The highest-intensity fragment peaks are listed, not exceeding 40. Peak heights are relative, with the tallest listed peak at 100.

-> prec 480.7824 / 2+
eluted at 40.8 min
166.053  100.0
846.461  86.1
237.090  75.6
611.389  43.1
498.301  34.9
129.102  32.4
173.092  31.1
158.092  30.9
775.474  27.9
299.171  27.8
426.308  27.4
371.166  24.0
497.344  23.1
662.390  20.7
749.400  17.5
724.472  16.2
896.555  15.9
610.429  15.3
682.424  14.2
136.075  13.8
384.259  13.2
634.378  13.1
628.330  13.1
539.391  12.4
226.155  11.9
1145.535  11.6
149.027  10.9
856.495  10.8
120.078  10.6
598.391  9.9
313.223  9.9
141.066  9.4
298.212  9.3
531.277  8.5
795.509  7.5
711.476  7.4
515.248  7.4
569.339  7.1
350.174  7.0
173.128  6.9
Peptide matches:
* NALKAIIAM[Oxidation] | 99%
Mods: oxidation on M9 | Formula: C42H77N11O12S | Neutral mass: 959.550 Da
Fragment assignments: 158.092 a_2, 166.053 y_1, 173.092 y_2-64, 237.090 y_2, 298.212 AII internal, 299.171 b_3, 313.223 ALK internal, 350.174 y_3, 384.259 ALKA internal, 426.308 LKAI internal, 498.301 b_5, 598.391 y_6-64, 611.389 b_6, 662.390 y_6, 711.476 y_7-64, 724.472 b_7, 775.474 y_7, 795.509 b_8

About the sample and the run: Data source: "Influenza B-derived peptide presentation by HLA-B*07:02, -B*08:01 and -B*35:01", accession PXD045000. Taxon: Homo sapiens. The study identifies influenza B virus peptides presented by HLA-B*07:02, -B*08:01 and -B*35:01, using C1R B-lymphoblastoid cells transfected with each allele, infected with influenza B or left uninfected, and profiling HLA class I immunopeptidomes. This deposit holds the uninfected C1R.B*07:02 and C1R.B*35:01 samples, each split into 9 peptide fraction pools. Experimental condition: strain: C1R.B*35:01; material: B-lymphoblastoid cells; genotype: transfected with HLA-B*35:01; treatment: uninfected; extract: HLA class I peptides immunopurified with W6/32 antibody; fraction: pool 7. Was there a digestion step? No, the peptides were measured without protease treatment. Instrument for these spectra: Q Exactive.